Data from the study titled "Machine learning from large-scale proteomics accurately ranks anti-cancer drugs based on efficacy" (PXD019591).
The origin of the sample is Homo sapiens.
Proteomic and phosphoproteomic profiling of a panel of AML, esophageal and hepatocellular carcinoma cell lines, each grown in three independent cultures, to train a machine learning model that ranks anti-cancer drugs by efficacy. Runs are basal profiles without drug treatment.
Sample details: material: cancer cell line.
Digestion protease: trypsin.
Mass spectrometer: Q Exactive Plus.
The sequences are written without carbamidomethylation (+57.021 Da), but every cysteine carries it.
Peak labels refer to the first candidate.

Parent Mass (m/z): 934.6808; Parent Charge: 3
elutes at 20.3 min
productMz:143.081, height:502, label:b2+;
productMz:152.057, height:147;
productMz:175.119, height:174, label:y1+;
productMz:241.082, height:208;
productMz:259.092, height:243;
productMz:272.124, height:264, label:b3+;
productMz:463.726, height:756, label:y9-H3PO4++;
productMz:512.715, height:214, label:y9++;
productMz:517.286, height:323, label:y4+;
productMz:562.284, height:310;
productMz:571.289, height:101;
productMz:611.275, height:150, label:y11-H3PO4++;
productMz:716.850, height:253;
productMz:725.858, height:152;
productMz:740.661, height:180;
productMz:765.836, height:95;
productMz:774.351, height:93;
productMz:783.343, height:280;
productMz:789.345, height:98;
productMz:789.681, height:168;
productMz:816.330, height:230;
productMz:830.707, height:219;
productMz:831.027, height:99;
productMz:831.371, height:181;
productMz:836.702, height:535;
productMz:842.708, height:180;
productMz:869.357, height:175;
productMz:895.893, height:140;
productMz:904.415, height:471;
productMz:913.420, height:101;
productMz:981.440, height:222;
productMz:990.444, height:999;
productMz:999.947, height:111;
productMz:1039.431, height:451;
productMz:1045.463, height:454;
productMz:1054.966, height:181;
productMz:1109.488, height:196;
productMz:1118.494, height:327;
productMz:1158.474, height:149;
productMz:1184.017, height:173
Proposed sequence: AAEEQGDDQDS[+79.9663]EKS[+79.9663]KPAGS[+79.9663]DGERR
Match probability: 0.45
Observed mass: 2801.021 Da